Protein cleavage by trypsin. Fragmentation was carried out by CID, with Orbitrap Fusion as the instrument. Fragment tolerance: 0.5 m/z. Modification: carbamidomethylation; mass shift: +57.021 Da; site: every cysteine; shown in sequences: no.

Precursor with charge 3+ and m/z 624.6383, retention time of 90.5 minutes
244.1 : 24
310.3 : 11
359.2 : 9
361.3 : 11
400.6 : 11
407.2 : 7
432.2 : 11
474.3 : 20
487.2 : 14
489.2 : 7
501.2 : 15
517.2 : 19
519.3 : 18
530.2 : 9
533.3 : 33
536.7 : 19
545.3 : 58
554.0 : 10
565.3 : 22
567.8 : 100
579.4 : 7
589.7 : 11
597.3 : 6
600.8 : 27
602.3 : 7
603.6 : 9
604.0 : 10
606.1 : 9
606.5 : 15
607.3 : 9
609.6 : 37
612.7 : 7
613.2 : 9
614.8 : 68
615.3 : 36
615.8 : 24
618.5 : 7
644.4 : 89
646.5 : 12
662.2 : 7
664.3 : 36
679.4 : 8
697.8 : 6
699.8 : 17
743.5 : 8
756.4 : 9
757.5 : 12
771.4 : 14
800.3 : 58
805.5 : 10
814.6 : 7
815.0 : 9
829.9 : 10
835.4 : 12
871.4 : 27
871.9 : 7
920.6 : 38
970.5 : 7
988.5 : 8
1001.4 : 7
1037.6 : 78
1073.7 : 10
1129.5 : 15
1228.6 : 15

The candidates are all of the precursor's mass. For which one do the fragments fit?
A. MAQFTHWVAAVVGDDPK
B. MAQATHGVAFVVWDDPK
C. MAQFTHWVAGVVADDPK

The answer is C. Ion matches (b and y): 17 for A, 10 for B and 25 for C.

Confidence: secure, 99%
Interpreted peaks: 244.1 y2, 359.2 y3, 400.6 y8 2+, 474.3 y4, 501.2 b8 2+, 536.7 b9 2+, 545.3 y5, 565.3 b10 2+, 614.8 b11 2+, 644.4 y6, 664.3 b12 2+, 697.8 y13 2+, 699.8 b13 2+, 743.5 y7, 757.5 b14 2+, 771.4 y14 2+, 800.3 y8, 815.0 b15 2+, 835.4 y15 2+, 871.4 y9, 970.5 y10, 1001.4 b8, 1129.5 b10, 1228.6 b11